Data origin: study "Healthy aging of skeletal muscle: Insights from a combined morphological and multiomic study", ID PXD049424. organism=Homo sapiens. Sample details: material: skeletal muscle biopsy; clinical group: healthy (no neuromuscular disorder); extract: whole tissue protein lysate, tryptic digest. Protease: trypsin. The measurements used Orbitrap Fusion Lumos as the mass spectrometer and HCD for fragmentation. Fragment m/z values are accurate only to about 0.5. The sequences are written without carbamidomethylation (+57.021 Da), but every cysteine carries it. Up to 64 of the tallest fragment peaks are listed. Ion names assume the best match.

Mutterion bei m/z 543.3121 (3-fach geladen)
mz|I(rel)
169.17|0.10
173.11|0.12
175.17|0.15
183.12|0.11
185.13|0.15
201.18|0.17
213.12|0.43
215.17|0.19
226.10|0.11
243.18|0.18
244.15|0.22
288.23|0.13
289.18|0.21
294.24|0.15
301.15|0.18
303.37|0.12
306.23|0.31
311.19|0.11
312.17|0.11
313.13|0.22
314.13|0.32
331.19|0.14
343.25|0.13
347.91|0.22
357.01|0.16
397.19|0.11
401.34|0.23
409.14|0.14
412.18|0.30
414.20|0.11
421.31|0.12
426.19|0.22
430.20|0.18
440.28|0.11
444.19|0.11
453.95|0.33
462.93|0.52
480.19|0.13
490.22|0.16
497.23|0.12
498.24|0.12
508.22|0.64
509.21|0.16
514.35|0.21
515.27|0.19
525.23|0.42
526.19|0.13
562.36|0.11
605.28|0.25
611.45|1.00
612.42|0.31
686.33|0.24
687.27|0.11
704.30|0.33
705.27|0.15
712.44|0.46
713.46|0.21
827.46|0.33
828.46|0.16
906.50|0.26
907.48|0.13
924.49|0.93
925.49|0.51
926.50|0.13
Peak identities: y1 at 175.17 | y3++ at 201.18 | b2-H2O at 226.10 | b2 at 244.15 | y2 at 288.23 | b5++ at 303.37 | y5++ at 306.23 | y3 or b7++ at 401.34 | y7++ at 414.20 | y8++ at 462.93 | a4 at 480.19 | b4-H2O at 490.22 | b4 at 508.22 | y4 at 514.35 | b5 at 605.28 | y5 at 611.45 | y5 isotope at 612.42 | b6-H2O at 686.33 | b6-H2O isotope at 687.27 | b6 at 704.30 | b6 isotope at 705.27 | y6 at 712.44 | y6 isotope at 713.46 | y7 at 827.46 | y7 isotope at 828.46 | y8 at 924.49 | y8 isotope at 925.49
Possible peptides:
  DKYTPVPDTPILIR: 90%
PTMs: none
Mass error: +10.0 ppm
Share of listed intensity explained: 55%
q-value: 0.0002
From protein: Nebulin (NEB, P20929)